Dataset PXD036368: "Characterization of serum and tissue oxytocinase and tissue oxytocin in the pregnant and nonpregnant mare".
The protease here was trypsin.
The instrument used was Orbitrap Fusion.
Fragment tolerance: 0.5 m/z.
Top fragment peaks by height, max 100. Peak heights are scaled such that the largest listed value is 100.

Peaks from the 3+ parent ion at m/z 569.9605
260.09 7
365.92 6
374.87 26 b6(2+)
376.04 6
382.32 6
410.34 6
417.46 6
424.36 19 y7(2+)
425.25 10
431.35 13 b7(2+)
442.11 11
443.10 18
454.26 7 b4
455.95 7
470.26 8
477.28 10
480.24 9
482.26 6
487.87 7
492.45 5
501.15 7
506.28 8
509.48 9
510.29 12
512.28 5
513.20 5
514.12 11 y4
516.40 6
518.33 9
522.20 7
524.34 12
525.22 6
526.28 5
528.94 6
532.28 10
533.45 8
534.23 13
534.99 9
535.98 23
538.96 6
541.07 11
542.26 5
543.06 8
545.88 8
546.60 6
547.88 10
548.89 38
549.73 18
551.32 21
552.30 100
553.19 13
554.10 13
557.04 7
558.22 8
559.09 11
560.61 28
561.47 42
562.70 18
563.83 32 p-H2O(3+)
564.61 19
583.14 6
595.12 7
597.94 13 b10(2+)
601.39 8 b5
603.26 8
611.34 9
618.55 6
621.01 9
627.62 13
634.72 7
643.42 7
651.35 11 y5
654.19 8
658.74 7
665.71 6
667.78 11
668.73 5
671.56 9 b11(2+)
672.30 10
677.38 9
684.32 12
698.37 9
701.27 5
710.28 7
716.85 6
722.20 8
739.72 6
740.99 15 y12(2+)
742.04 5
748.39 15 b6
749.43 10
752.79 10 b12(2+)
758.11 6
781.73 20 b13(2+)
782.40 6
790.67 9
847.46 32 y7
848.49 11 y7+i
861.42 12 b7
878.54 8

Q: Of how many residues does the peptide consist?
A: The peptide is 14 residues long.

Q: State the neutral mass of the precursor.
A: 1706.860 Da, from (m/z − 1.00728) × 3.

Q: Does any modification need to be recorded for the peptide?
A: Yes, record oxidation on M6.

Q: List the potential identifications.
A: ARPEFM[Oxidation]LPVHFYGK (prob. 99%)